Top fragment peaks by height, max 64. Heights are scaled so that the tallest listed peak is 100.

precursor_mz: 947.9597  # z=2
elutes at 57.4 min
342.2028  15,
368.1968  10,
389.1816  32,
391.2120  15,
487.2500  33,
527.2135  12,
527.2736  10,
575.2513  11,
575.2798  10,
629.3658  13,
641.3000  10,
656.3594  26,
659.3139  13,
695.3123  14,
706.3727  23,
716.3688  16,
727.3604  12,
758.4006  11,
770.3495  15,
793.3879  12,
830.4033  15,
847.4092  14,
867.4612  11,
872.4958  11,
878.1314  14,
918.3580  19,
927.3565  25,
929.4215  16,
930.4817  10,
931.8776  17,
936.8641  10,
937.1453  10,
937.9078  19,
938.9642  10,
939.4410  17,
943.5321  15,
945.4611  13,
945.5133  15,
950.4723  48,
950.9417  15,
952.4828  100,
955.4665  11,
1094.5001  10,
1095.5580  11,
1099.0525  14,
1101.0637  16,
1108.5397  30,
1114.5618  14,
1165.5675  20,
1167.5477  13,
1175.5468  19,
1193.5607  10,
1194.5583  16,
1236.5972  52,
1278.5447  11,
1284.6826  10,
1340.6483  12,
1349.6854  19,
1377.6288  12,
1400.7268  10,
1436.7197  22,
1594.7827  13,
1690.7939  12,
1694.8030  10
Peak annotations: 1108.5397 = y9, 1165.5675 = y10, 1236.5972 = y11, 1349.6854 = y12, 1436.7197 = y13, 1594.7827 = y15, 659.3139 = b6, 1377.6288 = b13, 641.3000 = b6-H2O, 770.3495 = b8-NH3, 938.9642 = p-H2O^2+, 939.4410 = p-NH3^2+
Call: NWGTSIAGPNTFMETLR
Assignment confidence: 90%
PTMs: none; Molecular formula: C83H127N23O26S; Error: +0.3 ppm; Cleavages seen: 7 of 16; Order not fixed by the main ion series: N1-W2, G3-T4, P9-M13, E14-R17

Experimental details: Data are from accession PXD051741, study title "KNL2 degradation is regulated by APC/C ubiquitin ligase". Source species: Arabidopsis thaliana. Protein digestion was performed with trypsin. The mass spectrometer used for acquisition was maXis.